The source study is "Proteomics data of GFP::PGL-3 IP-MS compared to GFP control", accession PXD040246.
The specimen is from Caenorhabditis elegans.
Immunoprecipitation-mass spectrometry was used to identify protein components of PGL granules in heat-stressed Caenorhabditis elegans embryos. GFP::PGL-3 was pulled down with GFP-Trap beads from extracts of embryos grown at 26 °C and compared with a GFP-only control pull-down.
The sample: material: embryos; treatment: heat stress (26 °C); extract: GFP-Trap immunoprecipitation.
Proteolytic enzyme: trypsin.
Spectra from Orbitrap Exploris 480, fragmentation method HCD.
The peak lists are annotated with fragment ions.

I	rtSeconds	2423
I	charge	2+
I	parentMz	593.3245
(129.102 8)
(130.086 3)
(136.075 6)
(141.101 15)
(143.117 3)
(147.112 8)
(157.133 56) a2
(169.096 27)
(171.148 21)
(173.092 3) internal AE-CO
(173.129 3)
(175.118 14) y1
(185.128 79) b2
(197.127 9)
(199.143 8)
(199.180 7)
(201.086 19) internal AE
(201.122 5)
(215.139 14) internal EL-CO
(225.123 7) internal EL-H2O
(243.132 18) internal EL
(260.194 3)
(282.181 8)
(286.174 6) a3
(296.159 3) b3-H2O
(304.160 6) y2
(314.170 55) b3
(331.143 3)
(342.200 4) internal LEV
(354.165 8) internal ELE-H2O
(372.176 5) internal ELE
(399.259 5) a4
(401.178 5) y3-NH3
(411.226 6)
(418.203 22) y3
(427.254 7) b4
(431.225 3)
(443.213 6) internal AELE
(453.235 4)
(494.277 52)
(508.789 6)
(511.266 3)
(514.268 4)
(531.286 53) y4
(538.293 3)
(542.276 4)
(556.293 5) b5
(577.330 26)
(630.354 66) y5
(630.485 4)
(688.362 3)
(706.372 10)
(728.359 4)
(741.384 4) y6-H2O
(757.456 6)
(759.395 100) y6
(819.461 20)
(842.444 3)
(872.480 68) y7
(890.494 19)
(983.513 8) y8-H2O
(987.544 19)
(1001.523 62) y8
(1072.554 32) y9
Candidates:
* LAELEVLNER - 99%
Modifications: none; Precursor error: -4.8 ppm; Intensity explained: 69%; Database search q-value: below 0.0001